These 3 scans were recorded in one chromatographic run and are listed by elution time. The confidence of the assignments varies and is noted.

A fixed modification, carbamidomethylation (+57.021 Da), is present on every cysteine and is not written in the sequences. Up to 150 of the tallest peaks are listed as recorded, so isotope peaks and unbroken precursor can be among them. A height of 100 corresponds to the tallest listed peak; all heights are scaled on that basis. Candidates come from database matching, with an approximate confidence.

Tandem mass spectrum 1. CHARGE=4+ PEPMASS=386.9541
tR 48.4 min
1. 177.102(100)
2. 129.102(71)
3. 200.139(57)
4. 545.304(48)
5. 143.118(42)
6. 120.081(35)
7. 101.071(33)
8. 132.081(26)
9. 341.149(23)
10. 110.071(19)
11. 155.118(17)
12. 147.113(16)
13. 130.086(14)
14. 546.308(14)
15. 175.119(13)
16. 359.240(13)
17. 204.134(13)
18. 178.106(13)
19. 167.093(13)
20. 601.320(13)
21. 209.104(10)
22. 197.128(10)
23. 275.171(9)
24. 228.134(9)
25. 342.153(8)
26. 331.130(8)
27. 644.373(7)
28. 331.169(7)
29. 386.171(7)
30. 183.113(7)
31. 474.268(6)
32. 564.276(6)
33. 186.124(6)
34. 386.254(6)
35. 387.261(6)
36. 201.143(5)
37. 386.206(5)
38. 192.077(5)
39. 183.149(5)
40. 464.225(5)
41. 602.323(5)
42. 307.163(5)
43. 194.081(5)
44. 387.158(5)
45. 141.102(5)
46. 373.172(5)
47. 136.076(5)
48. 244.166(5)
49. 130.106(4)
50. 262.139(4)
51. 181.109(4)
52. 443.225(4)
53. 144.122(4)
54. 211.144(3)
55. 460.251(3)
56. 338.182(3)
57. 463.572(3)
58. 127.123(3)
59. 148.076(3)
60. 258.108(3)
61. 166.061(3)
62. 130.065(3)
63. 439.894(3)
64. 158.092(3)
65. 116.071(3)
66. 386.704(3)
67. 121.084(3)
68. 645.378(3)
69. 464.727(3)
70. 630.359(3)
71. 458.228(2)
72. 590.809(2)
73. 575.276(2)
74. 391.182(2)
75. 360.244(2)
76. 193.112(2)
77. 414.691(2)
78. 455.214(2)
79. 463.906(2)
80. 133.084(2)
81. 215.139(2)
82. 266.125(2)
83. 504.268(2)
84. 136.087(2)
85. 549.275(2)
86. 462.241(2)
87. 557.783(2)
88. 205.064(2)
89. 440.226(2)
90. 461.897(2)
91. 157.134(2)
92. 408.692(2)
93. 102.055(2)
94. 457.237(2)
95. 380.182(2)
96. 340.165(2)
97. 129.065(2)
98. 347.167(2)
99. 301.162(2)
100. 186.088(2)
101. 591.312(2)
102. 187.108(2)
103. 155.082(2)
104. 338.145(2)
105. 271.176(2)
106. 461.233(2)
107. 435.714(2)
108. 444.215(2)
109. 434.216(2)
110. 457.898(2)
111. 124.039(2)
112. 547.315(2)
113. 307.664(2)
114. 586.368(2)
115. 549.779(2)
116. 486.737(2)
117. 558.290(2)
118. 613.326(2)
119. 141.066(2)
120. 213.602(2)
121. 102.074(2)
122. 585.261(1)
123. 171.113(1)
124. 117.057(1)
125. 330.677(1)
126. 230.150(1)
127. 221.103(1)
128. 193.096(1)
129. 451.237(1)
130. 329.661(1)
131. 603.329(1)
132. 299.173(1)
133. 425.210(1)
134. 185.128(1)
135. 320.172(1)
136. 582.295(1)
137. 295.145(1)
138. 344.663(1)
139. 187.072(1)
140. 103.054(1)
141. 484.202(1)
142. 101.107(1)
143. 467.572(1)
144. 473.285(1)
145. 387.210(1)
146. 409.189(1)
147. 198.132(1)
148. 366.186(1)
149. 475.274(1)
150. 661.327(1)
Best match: not identified

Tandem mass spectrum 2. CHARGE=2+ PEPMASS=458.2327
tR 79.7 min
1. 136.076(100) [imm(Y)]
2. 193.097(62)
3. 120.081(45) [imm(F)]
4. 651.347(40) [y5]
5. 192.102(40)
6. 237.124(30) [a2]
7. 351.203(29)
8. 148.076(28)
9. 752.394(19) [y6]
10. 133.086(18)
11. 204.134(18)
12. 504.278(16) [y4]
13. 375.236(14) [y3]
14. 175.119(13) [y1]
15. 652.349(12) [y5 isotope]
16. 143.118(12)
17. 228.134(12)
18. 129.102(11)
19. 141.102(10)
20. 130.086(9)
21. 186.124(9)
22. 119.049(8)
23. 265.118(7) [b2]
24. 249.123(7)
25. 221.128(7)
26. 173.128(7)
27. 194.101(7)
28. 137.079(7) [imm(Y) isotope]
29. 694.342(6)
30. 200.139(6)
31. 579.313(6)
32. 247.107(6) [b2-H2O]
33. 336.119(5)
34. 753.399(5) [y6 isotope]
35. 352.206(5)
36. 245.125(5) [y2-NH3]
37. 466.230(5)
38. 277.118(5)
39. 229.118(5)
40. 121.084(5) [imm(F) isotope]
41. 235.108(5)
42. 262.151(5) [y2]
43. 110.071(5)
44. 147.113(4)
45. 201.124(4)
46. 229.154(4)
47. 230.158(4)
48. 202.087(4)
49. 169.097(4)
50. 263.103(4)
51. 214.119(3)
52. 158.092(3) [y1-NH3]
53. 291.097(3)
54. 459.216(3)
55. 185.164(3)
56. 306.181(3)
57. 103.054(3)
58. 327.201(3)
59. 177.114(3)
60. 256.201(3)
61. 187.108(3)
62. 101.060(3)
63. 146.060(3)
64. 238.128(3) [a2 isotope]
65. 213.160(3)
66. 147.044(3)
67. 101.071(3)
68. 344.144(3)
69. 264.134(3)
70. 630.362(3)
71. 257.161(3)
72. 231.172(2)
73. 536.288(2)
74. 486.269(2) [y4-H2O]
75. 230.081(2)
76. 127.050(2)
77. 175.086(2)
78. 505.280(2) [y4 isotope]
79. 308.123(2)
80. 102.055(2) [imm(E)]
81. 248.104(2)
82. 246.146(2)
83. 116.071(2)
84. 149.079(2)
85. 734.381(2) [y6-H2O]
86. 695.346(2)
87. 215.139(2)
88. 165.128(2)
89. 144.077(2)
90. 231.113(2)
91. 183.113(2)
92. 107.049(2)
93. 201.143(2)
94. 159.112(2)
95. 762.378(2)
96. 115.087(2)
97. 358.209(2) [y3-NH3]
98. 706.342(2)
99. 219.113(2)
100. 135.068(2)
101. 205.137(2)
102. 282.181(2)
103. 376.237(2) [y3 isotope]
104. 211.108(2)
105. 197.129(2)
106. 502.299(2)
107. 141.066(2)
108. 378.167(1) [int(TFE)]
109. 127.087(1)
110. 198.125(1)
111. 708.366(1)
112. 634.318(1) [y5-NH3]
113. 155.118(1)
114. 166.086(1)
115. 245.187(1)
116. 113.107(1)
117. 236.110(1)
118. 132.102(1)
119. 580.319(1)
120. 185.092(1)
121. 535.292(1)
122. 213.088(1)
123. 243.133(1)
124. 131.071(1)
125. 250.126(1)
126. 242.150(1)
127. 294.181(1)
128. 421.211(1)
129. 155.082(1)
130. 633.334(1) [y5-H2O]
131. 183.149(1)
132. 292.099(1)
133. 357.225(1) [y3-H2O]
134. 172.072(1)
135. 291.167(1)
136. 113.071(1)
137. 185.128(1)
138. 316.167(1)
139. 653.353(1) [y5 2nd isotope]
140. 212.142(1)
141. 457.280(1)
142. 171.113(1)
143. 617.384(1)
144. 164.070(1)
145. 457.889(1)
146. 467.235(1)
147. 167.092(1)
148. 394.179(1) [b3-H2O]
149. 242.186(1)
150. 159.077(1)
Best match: YTFELSR (95%)
Cleavages seen: 6 of 6
Organism: Homo sapiens
Order not fixed by the main ion series: none

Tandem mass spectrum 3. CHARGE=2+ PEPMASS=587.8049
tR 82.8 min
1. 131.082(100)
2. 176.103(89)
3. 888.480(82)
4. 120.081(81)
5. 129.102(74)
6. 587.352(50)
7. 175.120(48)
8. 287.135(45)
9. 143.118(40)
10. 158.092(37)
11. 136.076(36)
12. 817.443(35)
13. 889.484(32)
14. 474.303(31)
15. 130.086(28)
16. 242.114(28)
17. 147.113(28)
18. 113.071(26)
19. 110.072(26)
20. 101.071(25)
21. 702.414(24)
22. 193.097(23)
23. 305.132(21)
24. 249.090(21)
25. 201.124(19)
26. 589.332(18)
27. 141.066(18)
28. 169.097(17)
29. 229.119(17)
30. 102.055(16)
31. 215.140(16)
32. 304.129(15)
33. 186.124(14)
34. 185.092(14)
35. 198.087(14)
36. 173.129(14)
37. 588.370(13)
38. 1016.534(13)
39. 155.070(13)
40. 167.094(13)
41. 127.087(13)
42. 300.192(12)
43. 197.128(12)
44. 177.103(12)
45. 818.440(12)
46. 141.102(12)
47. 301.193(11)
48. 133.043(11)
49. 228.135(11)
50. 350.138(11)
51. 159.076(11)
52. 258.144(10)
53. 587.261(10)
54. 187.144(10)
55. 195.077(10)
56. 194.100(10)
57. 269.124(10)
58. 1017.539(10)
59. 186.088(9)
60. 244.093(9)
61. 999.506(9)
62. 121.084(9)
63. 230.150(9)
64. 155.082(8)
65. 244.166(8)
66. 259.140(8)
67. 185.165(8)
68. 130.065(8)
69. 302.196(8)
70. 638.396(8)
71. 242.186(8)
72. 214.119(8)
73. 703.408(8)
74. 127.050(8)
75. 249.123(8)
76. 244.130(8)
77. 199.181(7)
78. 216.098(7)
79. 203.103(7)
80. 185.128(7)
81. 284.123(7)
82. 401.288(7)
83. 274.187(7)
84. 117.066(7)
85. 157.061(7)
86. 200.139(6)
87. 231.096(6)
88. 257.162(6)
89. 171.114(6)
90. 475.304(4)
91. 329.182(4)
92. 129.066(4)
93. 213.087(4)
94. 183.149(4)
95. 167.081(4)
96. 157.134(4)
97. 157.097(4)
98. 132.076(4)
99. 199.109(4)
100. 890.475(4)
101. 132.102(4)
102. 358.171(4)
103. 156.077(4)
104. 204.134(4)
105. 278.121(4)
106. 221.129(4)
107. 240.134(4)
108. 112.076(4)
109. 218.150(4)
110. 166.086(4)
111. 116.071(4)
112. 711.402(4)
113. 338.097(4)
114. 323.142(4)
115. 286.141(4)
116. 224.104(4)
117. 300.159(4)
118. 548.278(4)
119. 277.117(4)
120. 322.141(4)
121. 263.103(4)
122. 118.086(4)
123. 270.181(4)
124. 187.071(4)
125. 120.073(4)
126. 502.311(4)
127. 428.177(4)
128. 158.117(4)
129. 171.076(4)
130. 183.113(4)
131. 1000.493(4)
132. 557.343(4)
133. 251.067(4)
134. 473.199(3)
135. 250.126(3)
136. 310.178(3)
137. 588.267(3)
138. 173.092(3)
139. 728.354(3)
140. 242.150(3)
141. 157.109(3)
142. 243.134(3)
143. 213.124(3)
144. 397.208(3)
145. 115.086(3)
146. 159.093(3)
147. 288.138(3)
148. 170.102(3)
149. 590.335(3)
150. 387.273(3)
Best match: none found

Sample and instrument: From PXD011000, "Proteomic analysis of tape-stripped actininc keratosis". The sample under study is from Homo sapiens. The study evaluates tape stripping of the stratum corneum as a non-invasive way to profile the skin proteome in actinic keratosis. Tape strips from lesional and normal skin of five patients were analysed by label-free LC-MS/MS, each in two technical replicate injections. Recorded for this sample: material: skin stratum corneum (tape strip); clinical group: actinic keratosis lesion. Digestion of the proteins employed trypsin. Instrument and fragmentation method: Q Exactive, HCD.